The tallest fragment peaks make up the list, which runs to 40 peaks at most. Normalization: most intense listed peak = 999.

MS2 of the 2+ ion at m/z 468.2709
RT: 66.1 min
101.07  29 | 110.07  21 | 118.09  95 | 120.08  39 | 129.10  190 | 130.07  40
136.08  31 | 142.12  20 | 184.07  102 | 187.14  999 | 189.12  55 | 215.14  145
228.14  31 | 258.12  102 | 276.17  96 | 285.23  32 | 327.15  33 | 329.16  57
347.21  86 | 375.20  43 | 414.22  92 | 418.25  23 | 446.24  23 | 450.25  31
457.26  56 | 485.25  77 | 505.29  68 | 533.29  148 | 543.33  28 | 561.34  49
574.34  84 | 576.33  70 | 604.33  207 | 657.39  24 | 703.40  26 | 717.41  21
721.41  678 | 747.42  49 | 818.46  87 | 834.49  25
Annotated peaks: y1 +V 118.09, y2 +A 189.12, y3 +W 375.20, y4 +A 446.24, y5 +K 574.34, y6 +F 721.41, y7 +I 834.49, b2 +TI 215.14, b5 +FKA 561.34, b6 +W 747.42, b7 +A 818.46, b5-H2O 543.33, a2 187.14, internal AW 258.12, internal FK 276.17, internal AWA 329.16, internal FKA 347.21, internal KAWA 457.26, internal FKAW 533.29, Imm-F 120.08
Best match: TIFKAWAV - firm, 99%
PTMs: none; Calculated mass: 934.5276 Da; Precursor error: -0.4 ppm; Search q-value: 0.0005; From protein: Interferon regulatory factor 6 (IRF6, O14896); Location: 55-62; Organism: Homo sapiens

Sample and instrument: The material is from Homo sapiens. Recorded for this sample: strain: HCT116; material: colon cancer cells. Was there a digestion step? No, the peptides were measured without protease treatment. Run on Orbitrap Fusion Lumos.